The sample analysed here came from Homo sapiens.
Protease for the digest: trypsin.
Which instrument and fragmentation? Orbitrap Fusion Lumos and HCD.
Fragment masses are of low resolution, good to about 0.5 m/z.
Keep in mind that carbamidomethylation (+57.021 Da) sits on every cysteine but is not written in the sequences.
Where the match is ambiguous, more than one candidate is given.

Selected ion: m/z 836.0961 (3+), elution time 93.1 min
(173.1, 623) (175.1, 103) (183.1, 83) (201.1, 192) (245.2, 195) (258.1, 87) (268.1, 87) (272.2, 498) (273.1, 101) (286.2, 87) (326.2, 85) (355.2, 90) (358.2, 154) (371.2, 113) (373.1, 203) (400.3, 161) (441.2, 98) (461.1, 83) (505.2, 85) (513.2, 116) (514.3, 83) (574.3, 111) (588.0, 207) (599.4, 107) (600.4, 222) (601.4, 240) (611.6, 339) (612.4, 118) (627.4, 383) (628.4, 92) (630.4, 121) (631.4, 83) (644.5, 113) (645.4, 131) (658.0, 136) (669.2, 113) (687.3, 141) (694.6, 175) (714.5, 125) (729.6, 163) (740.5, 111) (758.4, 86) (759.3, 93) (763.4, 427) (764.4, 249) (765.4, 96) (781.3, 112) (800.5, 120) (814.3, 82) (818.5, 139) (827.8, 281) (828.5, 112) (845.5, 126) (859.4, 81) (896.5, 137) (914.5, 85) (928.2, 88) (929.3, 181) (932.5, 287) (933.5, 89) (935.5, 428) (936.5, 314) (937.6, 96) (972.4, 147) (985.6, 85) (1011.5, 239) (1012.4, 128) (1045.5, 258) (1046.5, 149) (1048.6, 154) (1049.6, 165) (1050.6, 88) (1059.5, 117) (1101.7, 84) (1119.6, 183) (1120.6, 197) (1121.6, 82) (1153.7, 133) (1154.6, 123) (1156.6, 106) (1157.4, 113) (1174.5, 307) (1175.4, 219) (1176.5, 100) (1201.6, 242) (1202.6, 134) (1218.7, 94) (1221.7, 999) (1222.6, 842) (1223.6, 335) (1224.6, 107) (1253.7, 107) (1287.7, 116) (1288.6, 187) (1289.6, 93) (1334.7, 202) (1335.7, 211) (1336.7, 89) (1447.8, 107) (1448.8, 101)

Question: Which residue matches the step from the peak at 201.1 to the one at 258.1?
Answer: A difference of 57.0 is observed; it matches glycine (G), residue mass 57.0.

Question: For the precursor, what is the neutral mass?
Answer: 2505.266 Da, found by subtracting 1.00728 from the m/z and multiplying the difference by 3.

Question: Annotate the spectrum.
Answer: 173.1 a2; 175.1 y1; 183.1 b2-H2O; 201.1 b2; 258.1 b3; 286.2 y2-NH3; 355.2 b4-H2O; 373.1 b4; 505.2 y4; 600.4 y5-H2O; 611.6 y10^2; 763.4 y6-H2O; 764.4 y6-H2O 13C; 781.3 y13^2 or y6; 845.5 y14^2; 896.5 y7; 1011.5 y8; 1012.4 y8 13C; 1059.5 b10; 1153.7 y20^2; 1221.7 y10; 1222.6 y10 13C; 1334.7 y11; 1335.7 y11 13C; 1447.8 y12; 1448.8 y12 13C

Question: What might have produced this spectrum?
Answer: SLGDISDEELLLPIDDYLAMKR (prob. 99%)

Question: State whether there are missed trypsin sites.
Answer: The number of missed sites is 1: after K21.

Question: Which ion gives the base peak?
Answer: m/z 1221.7 = y10; the last 10 residues (PIDDYLAMKR), charge 1+.

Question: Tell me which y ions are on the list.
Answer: y1, y4, y7, y8, y10, y11, y12, y14 and y20.

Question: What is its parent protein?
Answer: Titin (TTN, Q8WZ42), residues 33013 to 33034.